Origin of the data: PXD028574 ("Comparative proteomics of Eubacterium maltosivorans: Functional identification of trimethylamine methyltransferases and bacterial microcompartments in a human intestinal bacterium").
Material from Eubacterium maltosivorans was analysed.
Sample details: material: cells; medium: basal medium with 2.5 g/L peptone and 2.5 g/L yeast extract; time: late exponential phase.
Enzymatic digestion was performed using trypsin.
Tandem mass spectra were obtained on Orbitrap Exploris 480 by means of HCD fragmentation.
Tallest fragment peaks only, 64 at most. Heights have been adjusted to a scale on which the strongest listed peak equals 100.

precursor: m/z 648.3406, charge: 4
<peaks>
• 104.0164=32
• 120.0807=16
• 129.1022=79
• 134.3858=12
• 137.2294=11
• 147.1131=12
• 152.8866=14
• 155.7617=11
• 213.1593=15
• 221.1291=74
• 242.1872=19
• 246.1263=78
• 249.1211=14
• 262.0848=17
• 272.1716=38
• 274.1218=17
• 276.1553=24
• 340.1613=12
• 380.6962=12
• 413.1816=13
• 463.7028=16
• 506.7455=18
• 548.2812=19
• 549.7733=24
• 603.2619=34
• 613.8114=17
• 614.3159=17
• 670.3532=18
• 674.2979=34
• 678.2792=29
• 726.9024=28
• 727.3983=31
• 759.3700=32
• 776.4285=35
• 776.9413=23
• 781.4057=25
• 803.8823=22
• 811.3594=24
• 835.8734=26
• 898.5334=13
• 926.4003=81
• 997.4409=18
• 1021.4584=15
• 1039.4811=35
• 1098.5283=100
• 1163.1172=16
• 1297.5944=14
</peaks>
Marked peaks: 272.1716 [y2 +PR], 548.2812 [y4 +FE], 759.3700 [y6 +PN], 1098.5283 [y9 +PQN], 549.7733 [y9 2+], 613.8114 [y10 2+ +K], 670.3532 [y11 2+ +L], 726.9024 [y12 2+ +I], 776.4285 [y13 2+ +V], 781.4057 [y19 3+], 249.1211 [b2 +TF], 811.3594 [b6], 926.4003 [b7 +D], 463.7028 [b7 2+], 1039.4811 [b8 +I], 1163.1172 [y19-NH3 2+], 1021.4584 [b8-H2O], 221.1291 [a2], 213.1593 [int(IV)], 242.1872 [int(LK)], 340.1613 [int(PQN)], 120.0807 [immonium F], 614.3159 [y10 2+ 13C], 727.3983 [y12 2+ 13C]
Putative IDs:
1. TFYRDQDIVILKPQNPNFEPR - 0.99
Modifications: none; Chemical formula: C118H180N32O34; Calculated mass: 2589.3340 Da; Precursor mass error: -0.3 ppm; Bonds covered: 11 of 20; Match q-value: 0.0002; Protein match: LexA repressor (lexA, A0A4V1GLN6); Residues: 173-193; Protein's organism: Eubacterium maltosivorans; Order not shown by the fragments: T1-F2, Y3-Q6, P13-N15, P16-N17, F18-E19, P20-R21